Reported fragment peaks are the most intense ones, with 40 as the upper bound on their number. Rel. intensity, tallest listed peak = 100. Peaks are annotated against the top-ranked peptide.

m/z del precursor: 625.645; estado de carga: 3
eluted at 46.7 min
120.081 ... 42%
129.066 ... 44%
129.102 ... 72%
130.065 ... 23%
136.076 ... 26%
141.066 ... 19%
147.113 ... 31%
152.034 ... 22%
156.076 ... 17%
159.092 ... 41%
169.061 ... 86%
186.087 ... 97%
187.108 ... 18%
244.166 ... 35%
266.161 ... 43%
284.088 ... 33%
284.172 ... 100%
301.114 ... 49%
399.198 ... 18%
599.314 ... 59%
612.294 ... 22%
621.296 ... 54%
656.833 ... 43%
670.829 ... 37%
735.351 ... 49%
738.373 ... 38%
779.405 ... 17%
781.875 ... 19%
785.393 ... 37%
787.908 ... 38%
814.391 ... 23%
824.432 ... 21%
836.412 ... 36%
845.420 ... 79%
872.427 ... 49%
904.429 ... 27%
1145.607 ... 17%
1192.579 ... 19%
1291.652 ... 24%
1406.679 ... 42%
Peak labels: y1-H2O = 129.102, Y immonium = 136.076, y1 = 147.113, W immonium = 159.092, b2-NH3 = 169.061, b2 = 186.087, int. VS = 187.108, y2-H2O = 266.161, b3-NH3 = 284.088, y2 = 284.172, b3 = 301.114, y3 = 399.198, y5 = 599.314, y12²⁺ = 738.373, y6 = 785.393, y13²⁺ = 787.908, y14-H2O²⁺ = 836.412, y14²⁺ = 845.420, y7 = 872.427, b8 = 904.429
First choice: GQDVGRYQVSWSLDHK
Probability: 99%
Other candidates: -
Chemical formula: C82H123N25O26
Explained intensity: 63%
Species: Homo sapiens
Residues the ladder does not order: G1-Q2, G5-Q8, S12-L13

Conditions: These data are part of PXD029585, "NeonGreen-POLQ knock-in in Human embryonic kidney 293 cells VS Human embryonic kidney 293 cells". The sample comes from Homo sapiens. Peptides were generated by digestion with trypsin. Peptides were fragmented with HCD and the spectra were recorded on Orbitrap Exploris 480.